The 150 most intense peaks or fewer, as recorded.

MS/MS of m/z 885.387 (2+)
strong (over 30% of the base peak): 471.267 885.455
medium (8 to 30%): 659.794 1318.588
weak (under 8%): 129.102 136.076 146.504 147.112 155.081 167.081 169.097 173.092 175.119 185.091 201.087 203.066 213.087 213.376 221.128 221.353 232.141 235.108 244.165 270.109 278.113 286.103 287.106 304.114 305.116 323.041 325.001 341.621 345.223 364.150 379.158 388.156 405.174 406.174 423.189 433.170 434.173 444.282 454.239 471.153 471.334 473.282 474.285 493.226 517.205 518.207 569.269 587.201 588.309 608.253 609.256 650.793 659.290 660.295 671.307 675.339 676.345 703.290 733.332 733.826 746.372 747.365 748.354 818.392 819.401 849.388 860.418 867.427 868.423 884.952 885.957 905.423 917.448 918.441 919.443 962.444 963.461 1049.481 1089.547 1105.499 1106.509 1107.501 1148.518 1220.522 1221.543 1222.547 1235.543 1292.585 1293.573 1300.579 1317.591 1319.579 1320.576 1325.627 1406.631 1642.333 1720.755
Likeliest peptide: EAYNGSWGSPLN(+0.98)GDSSK
Probability correct: 0.99
Other possibilities: -
PTMs: deamidation on N12; Cleavages seen: 11 of 16; From protein: Sortilin N-terminal domain-containing protein (SAMN05192545_3237, A0ABY0UW91); Position in protein: 743-759
Fragment ions:
  129.102 y1-H2O
  136.076 immonium Y
  147.112 y1
  173.092 a2
  201.087 b2
  364.150 b3
  493.226 y5
  517.205 b5-H2O
  608.253 y6
  609.256 y6 M+1
  818.392 y8
  819.401 y8 M+1
  905.423 y9
  962.444 y10
  1148.518 y11
  1235.543 y12
  1292.585 y13
  1406.631 y14

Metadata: The sample is from Maribacter sp. MAR_2009_72. The proteins had been digested by trypsin. Setup: Q Exactive HF, HCD.